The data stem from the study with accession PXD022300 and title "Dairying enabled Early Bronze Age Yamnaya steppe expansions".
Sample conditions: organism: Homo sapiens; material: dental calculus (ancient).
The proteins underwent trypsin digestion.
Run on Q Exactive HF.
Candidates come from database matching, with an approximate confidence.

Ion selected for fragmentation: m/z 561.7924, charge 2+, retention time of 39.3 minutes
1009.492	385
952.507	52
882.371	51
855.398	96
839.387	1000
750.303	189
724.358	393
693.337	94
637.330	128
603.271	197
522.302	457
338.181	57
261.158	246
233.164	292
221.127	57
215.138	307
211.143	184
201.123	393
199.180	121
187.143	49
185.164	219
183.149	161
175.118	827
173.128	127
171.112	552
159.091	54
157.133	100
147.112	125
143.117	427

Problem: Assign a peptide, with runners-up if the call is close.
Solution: IGIDSN(deam)ALYR
Match probability: 99%
Could also be: -

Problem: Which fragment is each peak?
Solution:
| m/z | ion |
|---|---|
| 143.117 | a2 |
| 171.112 | b2 |
| 175.118 | y1 |
| 338.181 | y2 |
| 522.302 | y4 |
| 637.330 | y5 |
| 724.358 | y6 |
| 839.387 | y7 |
| 1009.492 | y9 |

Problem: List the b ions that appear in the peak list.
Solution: b2.

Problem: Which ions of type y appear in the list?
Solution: y1, y2, y4, y5, y6, y7 and y9.

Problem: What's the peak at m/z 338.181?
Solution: Ion: y2. m/z: 338.181. Corresponds to the last 2 residues (YR), charge 1+.

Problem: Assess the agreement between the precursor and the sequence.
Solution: Calculated m/z: 561.7931; error: -1.3 ppm.